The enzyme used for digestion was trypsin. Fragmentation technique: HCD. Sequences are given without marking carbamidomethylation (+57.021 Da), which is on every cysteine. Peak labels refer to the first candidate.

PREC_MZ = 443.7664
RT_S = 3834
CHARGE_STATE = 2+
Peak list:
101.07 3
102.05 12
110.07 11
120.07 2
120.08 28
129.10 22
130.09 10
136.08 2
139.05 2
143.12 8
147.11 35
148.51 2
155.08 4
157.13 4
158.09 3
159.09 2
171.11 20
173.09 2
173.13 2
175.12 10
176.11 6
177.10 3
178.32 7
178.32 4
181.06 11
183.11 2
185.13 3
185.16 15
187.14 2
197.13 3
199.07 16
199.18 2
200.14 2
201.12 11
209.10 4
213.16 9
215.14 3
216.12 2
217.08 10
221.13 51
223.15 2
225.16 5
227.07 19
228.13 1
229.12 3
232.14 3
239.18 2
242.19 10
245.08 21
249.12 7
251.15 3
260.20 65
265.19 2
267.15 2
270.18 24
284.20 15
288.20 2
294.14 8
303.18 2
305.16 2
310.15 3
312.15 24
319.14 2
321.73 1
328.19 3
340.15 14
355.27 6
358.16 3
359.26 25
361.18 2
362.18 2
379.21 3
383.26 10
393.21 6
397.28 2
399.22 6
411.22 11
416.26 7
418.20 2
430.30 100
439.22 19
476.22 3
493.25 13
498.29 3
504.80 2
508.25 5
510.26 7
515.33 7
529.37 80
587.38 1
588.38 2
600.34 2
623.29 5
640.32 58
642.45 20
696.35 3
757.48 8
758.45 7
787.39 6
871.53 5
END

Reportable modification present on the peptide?
No, none to report.

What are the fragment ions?
y4	430.30
y5	529.37
y2	260.20
y1	147.11
y3	359.26
VAV internal	270.18
y1-H2O	129.10
b2	245.08
y6	642.45
VA internal	171.11
b4-H2O	439.22
b2-H2O	227.07
IV-CO internal	185.16
IVA internal	284.20
b3-H2O	340.15
a1	102.05
DI-CO internal	201.12
IVAV internal	383.26
y2-H2O	242.19
y1-NH3	130.09
a2	217.08
IV internal	213.16
y7	757.48
VA-CO internal	143.12
b5-H2O	510.26
DIVA internal	399.22
DI internal	229.12
b3	358.16
DIV internal	328.19
y5++	265.19
y6++	321.73

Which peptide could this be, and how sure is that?
EDIVAVLK
Certainty: almost certain
Looks chimeric with: FTAHLGSVVQLR, charge 3, m/z 443.26; its peaks: y1 175.12, b2 249.12, y2 288.20, y3 416.26, y4 515.33, y7 758.45, y8 871.53